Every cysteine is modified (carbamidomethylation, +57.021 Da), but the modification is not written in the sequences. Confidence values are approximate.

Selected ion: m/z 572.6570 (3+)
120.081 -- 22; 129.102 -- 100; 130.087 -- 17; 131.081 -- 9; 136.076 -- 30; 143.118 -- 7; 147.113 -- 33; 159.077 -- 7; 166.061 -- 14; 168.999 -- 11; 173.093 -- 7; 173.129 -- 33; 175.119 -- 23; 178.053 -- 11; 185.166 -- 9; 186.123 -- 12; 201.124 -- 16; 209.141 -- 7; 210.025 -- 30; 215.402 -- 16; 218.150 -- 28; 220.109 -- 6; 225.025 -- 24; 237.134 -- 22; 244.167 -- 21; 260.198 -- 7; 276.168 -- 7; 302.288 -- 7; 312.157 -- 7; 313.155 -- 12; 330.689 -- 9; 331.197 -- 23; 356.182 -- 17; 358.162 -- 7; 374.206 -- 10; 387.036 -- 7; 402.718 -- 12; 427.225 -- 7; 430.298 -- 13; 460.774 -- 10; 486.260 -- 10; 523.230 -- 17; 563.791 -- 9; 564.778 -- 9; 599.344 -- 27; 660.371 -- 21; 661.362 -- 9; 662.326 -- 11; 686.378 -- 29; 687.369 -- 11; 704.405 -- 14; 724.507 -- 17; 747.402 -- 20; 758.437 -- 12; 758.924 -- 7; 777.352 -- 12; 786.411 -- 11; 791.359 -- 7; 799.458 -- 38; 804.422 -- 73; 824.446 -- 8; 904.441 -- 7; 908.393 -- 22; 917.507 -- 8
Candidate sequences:
#1 TVKDIELLGSSGGKPSK, probability 0.99
Theoretical neutral mass: 1714.9465 Da; Error: +1.5 ppm; Explained intensity: 45%; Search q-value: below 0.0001; From protein: peptidylprolyl isomerase (Esi_0197_0055, D8LHP1); Measured neutral mass: 1714.949 Da; Stretches of unproven order: T1-V2, K3-E6, S11-K14, P15-S16
Peak annotations:
| m/z | ion |
|---|---|
| 129.102 | y1-H2O |
| 130.087 | y1-NH3 |
| 147.113 | y1 |
| 173.129 | a2 |
| 201.124 | b2 |
| 330.689 | y7++ |
| 331.197 | y3 |
| 358.162 | int(DIE) |
| 374.206 | y8++ |
| 402.718 | y9++ |
| 427.225 | b4-NH3 |
| 486.260 | int(KDIE) |
| 660.371 | y7 |
| 686.378 | b6 |
| 747.402 | y8 |
| 758.437 | y15++ |
| 786.411 | y9-H2O |
| 799.458 | b7 |
| 804.422 | y9 |
| 917.507 | y10 |

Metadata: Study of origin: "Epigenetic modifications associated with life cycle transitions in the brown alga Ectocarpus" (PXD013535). Taxonomy: Ectocarpus siliculosus. Protease: trypsin. Instrument: Q Exactive HF-X, HCD.